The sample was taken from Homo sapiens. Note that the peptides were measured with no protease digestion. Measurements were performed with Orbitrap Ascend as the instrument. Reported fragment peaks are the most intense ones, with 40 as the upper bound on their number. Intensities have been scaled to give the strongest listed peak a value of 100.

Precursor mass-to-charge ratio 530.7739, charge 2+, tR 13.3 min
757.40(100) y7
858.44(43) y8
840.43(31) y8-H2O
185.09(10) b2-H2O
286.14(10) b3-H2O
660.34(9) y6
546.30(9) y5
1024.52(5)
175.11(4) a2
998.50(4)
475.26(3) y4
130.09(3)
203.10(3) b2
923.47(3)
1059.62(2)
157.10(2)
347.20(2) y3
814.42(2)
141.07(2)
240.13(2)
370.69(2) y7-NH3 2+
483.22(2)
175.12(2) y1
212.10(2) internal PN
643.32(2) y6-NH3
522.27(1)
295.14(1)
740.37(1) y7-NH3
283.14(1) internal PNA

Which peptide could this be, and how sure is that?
{"TTTPNAQATR": "high"}